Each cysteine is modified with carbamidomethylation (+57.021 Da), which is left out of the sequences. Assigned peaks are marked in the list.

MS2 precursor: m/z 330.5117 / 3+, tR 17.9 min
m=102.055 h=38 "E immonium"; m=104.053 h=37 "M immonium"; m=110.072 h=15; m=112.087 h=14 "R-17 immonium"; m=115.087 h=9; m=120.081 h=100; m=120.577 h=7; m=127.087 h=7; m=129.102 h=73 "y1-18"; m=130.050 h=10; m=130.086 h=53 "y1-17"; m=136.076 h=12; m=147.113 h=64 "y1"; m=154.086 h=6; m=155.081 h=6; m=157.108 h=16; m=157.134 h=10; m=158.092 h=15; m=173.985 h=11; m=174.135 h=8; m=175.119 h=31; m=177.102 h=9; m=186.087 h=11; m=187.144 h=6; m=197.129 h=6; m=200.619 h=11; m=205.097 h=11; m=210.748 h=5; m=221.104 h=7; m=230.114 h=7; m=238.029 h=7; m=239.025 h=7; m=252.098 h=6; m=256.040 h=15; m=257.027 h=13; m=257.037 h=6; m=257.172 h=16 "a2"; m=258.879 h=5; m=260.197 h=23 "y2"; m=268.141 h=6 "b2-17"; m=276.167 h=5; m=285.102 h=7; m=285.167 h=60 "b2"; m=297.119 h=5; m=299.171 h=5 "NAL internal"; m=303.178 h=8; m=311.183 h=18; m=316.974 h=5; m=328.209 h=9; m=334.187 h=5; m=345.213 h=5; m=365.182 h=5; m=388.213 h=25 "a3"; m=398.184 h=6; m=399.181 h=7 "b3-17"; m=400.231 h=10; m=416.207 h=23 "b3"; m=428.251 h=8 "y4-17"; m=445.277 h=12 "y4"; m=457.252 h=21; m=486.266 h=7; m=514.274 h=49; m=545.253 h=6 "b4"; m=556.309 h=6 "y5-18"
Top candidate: RQMENALK (confidence 99%)
Theoretical neutral mass: 988.5124 Da
Precursor error: +0.9 ppm
Bonds covered: 5 of 7
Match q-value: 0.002
Order taken from the database: R1-Q2, N5-A6

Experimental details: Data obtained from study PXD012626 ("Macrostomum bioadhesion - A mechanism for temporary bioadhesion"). The sample was prepared from Macrostomum lignano. Experimental condition: strain: DV1. Digestion was done with trypsin. Fragment spectra were generated by HCD and measured on Q Exactive.